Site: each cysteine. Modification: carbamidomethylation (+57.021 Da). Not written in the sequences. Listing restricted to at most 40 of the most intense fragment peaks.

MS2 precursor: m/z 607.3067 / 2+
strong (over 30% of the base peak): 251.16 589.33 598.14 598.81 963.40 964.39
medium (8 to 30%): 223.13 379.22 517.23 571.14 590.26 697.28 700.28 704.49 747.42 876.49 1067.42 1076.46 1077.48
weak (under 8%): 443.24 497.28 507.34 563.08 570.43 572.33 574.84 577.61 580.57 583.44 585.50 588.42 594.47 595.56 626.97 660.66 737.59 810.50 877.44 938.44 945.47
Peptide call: HLSETEIQEK
Match confidence: near certain, 99%
Modified residues: none | Chemical formula: C51H84N14O20 | Calculated mass: 1212.5986 Da | Precursor error: +0.2 ppm | Explained intensity: 56% | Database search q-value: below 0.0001 | Order not fixed by the main ion series: T5-E6
Peak annotations:
- 517.23: y4
- 747.42: y6
- 876.49: y7
- 963.40: y8
- 1076.46: y9
- 251.16: b2
- 697.28: b6
- 810.50: b7
- 938.44: b8
- 1067.42: b9
- 945.47: y8-H2O
- 223.13: a2
- 598.14: p-H2O++
- 877.44: y7 iso1
- 964.39: y8 iso1
- 1077.48: y9 iso1

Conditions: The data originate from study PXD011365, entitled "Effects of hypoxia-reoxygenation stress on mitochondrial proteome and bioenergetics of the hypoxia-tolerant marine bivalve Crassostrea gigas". The sample was sourced from Magallana gigas. Enzymatic digestion was performed using trypsin. Fragments were measured at unit resolution, so match them within 0.5 m/z.